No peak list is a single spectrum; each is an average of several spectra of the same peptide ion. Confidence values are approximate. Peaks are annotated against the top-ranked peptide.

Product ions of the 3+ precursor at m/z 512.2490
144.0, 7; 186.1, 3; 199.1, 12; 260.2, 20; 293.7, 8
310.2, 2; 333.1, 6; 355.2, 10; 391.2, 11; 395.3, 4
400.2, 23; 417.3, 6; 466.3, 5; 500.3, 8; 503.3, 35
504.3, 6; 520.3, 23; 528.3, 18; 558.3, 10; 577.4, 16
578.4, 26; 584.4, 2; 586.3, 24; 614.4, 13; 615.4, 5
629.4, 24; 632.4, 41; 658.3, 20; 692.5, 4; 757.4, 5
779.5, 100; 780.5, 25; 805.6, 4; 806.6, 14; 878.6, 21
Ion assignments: 260.2 -> y2+ | 293.7 -> b4++ | 400.2 -> b3+ | 466.3 -> y8-H2O++ | 503.3 -> y4+ | 504.3 -> y4+ isotope | 558.3 -> a4+ | 586.3 -> b4+ | 614.4 -> y5-H2O+ | 629.4 -> b10-H2O++ or a5+ | 632.4 -> y5+ | 779.5 -> y6+ | 780.5 -> y6+ isotope | 878.6 -> y7+
Proposed peptide: HFDWAVFENELK
Reliability: 0.99
Molecular formula: C73H99N17O20

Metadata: The analysed material came from Zea mays. MS/MS fragmentation: HCD. Expect fragment mass errors of up to 0.5 m/z.